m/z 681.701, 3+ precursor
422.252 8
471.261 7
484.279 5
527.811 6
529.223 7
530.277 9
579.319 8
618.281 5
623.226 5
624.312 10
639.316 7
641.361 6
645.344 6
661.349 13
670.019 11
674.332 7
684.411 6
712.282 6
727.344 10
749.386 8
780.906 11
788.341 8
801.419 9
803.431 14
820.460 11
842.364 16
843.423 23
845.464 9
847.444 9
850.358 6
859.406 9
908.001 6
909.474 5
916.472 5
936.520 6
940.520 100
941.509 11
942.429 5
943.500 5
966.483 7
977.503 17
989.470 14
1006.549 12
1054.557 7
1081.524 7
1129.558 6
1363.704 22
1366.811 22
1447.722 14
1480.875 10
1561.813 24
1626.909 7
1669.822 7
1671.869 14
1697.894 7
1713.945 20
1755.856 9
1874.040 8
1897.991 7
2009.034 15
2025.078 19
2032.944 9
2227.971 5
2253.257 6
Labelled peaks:
- 940.520: y8
- 1366.811: y12
- 1626.909: y14
- 1713.945: y15
- 908.001: y16²⁺
- 936.520: y17²⁺
- 859.406: b9-H2O
Top hit: GNGTSM(ox)ISLIIPPKDQISR
Confidence: 90%
Modifications: oxidation on M6; Chemical formula: C87H151N25O29S; Share of listed intensity explained: 24%; Species: Homo sapiens; Observed mass: 2042.081 Da

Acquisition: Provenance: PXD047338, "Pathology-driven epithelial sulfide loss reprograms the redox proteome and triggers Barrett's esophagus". The sample derives from Homo sapiens. Sample conditions: material: esophageal biopsy. Cleavage enzyme: trypsin. MS instrument: timsTOF Pro 2.